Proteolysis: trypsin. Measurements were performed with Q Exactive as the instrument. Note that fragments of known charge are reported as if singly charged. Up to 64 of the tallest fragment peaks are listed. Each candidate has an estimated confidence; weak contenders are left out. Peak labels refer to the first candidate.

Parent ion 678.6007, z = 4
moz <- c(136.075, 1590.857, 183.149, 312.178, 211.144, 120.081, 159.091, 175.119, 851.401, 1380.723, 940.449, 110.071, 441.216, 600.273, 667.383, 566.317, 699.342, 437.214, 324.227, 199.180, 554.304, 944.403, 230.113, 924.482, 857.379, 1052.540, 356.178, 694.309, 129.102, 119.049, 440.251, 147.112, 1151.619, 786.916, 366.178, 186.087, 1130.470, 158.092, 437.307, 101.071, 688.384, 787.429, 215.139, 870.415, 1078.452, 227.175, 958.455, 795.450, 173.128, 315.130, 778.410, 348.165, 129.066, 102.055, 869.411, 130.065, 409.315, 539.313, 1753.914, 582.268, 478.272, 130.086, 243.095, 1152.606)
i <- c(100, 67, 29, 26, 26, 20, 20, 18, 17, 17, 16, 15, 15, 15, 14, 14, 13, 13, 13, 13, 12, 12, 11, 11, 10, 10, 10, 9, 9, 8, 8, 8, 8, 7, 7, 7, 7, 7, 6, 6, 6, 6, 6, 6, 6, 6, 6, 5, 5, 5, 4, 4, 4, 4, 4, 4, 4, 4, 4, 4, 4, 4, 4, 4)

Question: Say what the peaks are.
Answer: 175.119 (y(1) +R), 312.178 (y(2) +H), 441.216 (y(3) +E), 554.304 (y(4) +I), 667.383 (y(5) +L), 795.450 (y(6) +Q), 924.482 (y(7) +E), 1052.540 (y(8) +Q), 1151.619 (y(9) +V), 1380.723 (y(11) +TQ), 1590.857 (y(13) +PL), 1753.914 (y(14) +Y), 366.178 (b(3) +EVH), 437.214 (b(4) +A), 600.273 (b(5) +Y), 699.342 (b(6) +V), 958.455 (b(9) +TSA), 158.092 (y(1)-17), 778.410 (y(6)-17), 786.916 (y(13)-18^2), 787.429 (y(13)-17^2), 348.165 (b(3)-18), 582.268 (b(5)-18), 869.411 (b(8)-18), 940.449 (b(9)-18), 102.055 (a(1)), 183.149 (PL-28 internal), 199.180 (LI-28 internal), 211.144 (PL internal), 215.139 (LT internal), 227.175 (LI internal), 230.113 (TQ internal), 440.251 (PLTQ internal), 101.071 (imm. Q), 110.071 (imm. H), 136.075 (imm. Y)

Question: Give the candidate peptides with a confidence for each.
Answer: EVHAYVTSAYPLTQVQEQLIEHR - 0.99

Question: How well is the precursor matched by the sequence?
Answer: From the calculated m/z, 678.6001, an error of +0.8 ppm follows.

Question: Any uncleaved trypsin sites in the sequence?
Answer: No.

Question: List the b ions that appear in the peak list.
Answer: b3, b4, b5, b6 and b9.

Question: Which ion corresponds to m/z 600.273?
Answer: m/z 600.273: b(5), the first 5 residues (EVHAY), charge 1+.